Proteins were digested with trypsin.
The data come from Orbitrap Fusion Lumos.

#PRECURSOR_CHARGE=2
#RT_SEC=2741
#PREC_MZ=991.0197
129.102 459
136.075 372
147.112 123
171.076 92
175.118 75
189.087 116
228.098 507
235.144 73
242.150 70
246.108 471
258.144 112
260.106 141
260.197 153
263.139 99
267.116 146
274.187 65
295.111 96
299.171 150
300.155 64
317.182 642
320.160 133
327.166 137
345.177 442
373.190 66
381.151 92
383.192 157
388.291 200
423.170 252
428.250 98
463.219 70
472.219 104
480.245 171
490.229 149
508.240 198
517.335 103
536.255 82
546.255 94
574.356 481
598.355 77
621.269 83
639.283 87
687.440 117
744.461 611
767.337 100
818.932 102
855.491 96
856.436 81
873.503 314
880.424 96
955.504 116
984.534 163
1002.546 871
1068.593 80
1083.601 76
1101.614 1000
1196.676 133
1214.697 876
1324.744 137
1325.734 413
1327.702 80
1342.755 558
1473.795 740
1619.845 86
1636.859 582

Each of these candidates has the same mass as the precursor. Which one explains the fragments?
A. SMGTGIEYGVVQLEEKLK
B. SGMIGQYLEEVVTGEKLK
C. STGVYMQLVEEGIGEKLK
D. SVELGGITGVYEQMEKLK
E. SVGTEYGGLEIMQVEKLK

Result: C, STGVYMQLVEEGIGEKLK.

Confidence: 99%
Assignments: y1-18 at 129.102; immonium Y at 136.075; y1 at 147.112; b2-18 at 171.076; b2 at 189.087; b3-18 at 228.098; VY-28 internal at 235.144; QL internal at 242.150; b3 at 246.108; EK internal at 258.144; MQ internal at 260.106; y2 at 260.197; VY internal at 263.139; YM-28 internal at 267.116; YM internal at 295.111; EGI internal at 300.155; a4 at 317.182; GVY internal at 320.160; b4-18 at 327.166; b4 at 345.177; MQL internal at 373.190; y3 at 388.291; YMQ internal at 423.170; IGEK internal at 428.250; a5 at 480.245; b5-18 at 490.229; b5 at 508.240; y4 at 517.335; YMQL internal at 536.255; y5 at 574.356; b6-18 at 621.269; b6 at 639.283; y6 at 687.440; y7 at 744.461; b7 at 767.337; y14^2 at 818.932; y8-18 at 855.491; y8 at 873.503; b8 at 880.424; y9-18 at 984.534; y9 at 1002.546; y10-18 at 1083.601; y10 at 1101.614; y11 at 1214.697; y12-18 at 1324.744; y12-17 at 1325.734; y12 at 1342.755; y13 at 1473.795; y14-17 at 1619.845; y14 at 1636.859